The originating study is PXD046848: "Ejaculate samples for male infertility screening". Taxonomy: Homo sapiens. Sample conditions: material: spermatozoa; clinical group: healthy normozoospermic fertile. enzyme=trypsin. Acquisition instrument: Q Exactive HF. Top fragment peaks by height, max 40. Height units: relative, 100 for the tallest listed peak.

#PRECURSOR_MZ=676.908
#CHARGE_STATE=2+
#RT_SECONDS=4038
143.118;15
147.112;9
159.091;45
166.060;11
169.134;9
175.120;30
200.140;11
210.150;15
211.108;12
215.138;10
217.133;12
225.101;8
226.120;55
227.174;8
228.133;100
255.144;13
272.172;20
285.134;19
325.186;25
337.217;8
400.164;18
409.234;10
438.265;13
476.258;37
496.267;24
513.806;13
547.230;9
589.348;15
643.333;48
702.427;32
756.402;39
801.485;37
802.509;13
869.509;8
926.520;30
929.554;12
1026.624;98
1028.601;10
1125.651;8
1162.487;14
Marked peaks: y1 175.120; a2 200.140; b2-NH3 211.108; int(PQ) 226.120; int(LL) 227.174; b2 228.133; int(VPQ) 325.186; y4 476.258; y9²⁺ 513.806; y5 589.348; y6 702.427; y7 801.485; y8 929.554; y9 1026.624
Possible sequences:
  LNVPQVLLPFGR (confidence 99%)
PTMs: none; Elemental formula: C64H105N17O15; Calculated mass: 1351.7976 Da; Intensity explained: 53%; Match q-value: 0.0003; Observed mass: 1351.801 Da; Stretches of unproven order: L1-N2, P9-G11
Probably co-isolated: FHDFLGDSWGILFSHPR, charge 3, m/z 677.67; its peaks: y2 272.172; b2 285.134; b4 547.230; y5 643.333; y8 926.520; b10 1162.487